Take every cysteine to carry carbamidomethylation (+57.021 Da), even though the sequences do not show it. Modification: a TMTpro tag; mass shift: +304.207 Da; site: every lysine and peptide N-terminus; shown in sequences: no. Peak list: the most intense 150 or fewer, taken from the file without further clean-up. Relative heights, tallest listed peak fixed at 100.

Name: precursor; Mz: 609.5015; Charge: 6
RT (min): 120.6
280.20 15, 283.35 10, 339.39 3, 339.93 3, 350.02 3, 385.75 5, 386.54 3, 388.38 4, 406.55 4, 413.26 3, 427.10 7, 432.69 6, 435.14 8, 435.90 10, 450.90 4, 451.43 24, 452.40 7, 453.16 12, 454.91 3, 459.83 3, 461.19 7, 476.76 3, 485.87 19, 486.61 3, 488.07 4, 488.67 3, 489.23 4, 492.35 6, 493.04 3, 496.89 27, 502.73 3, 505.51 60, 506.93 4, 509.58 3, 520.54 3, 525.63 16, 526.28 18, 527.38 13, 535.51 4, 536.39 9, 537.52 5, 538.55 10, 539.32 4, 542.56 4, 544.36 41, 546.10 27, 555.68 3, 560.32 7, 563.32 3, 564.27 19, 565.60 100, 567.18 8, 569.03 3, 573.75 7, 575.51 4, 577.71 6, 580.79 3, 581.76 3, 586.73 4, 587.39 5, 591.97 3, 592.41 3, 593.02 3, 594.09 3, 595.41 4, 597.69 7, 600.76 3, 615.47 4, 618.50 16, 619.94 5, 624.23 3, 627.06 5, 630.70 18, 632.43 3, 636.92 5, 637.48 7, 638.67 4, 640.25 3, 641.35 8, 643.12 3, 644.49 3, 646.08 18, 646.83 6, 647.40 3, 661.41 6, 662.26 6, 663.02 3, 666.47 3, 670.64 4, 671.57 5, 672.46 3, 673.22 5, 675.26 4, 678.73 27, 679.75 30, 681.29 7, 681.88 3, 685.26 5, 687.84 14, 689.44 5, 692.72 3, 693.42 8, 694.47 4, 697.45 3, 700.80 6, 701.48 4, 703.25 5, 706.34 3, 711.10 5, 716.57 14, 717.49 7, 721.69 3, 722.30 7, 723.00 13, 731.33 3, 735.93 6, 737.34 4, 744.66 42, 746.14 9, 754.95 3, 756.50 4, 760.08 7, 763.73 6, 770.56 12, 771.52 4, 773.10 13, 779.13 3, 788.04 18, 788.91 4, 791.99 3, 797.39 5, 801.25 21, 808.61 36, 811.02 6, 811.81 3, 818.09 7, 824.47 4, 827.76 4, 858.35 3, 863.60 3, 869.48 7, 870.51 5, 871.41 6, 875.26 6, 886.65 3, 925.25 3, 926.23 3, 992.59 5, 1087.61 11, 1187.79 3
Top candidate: TVPPAVTGVTFLSGGQSEEEASINLNAINK, 90%
Modified residues: only the fixed ones; Molecular formula: C148[13C]14H265N37[15N]4O53; Theoretical neutral mass: 3650.9653 Da; Mass error: +0.0 ppm; Explained intensity: 27%; Bond coverage: 10 of 29; Protein match: Fructose-bisphosphate aldolase A (Aldoa, P05064); Location: 260-289; Organism: Mus musculus; Measured neutral mass: 3650.965 Da
Annotation: y2++ 283.35; y1+ 451.43; y1+ iso1 452.40; b2+ 505.51; y7++ 546.10; y2+ 565.60; y9++ 646.08; y3+ 678.73; b12++ 744.66; y11++ 746.14; b5+ 770.56; b5+ iso1 771.52; y5+ 863.60

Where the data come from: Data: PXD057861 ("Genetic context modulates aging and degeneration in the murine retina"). Sampled organism(s): Mus musculus. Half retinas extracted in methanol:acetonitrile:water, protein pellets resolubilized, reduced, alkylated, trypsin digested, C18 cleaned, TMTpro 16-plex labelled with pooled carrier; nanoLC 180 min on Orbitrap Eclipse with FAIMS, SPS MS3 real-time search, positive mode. Experimental condition: material: retina; mixed conditions: nine mouse strains at 4, 12 and 18 months, both sexes, plus pooled carrier channel. Peptides were generated by digestion with trypsin. Run on Orbitrap Eclipse, fragmented with CID. MS2 resolution: low (0.5 m/z tolerance).